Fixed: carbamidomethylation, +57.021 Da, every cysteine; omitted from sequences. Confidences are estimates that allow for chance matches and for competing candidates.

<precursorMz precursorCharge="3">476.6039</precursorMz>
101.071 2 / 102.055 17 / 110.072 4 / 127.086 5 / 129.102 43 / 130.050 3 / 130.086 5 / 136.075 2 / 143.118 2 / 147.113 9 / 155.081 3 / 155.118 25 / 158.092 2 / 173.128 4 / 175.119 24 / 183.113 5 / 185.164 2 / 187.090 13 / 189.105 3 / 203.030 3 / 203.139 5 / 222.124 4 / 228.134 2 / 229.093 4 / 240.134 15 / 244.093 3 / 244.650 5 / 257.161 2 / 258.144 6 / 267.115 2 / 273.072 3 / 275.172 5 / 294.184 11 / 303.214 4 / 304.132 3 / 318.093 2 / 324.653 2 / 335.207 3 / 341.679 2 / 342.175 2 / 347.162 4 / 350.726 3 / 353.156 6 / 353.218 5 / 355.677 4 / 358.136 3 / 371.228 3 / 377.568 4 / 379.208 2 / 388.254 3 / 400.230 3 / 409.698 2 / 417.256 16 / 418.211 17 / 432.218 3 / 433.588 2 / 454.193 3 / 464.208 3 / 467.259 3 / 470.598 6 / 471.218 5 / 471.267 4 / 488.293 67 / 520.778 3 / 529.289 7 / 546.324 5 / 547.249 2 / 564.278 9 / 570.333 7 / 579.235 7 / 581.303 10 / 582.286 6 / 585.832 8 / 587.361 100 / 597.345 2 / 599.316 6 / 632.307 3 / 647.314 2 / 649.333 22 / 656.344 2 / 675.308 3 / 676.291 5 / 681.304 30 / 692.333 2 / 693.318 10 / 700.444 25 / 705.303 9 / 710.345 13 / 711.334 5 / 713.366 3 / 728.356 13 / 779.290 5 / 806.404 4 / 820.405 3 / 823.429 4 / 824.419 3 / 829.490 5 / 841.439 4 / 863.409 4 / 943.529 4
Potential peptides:
1. EKLNNEIVANKR (99%)
Chemical formula: C60H106N20O20
Precursor error: +0.5 ppm
Matched intensity: 56%
Backbone bonds with an ion: 11 of 11
Species: Homo sapiens
Observed mass: 1426.790 Da
Order not shown by the fragments: none
Fragment ions: 102.055 [a1] | 158.092 [y1-NH3] | 175.119 [y1] | 228.134 [int(LN)] | 229.093 [int(NN)] | 240.134 [b2-H2O] | 244.093 [int(NE)] | 244.650 [y4(2+)] | 258.144 [b2] | 294.184 [y5(2+)] | 303.214 [y2] | 342.175 [int(LNN)] | 350.726 [y6(2+)] | 353.218 [b3-H2O] | 355.677 [b6-H2O(2+)] | 358.136 [int(NNE)] | 371.228 [b3] | 400.230 [y3-NH3] | 417.256 [y3] | 433.588 [y11(3+)] | 467.259 [b4-H2O] | 470.598 [precursor-H2O(3+)] | 471.218 [int(LNNE)] | 471.267 [y4-NH3] | 488.293 [y4] | 520.778 [y9-NH3(2+)] | 529.289 [y9(2+)] | 570.333 [y5-NH3] | 581.303 [b5-H2O] | 582.286 [b5-NH3] | 585.832 [y10(2+)] | 587.361 [y5] | 599.316 [b5] | 700.444 [y6] | 710.345 [b6-H2O] | 711.334 [b6-NH3] | 728.356 [b6] | 823.429 [b7-H2O] | 824.419 [b7-NH3] | 829.490 [y7] | 841.439 [b7] | 943.529 [y8]

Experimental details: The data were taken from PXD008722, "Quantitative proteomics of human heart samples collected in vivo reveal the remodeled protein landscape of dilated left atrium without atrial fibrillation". The specimen is from Homo sapiens. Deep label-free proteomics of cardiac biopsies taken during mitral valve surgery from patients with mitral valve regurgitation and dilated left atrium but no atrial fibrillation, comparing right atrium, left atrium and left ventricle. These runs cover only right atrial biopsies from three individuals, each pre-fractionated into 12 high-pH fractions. Digestion of the proteins employed trypsin. The peptide ions were fragmented by HCD; the mass spectrometer was Q Exactive.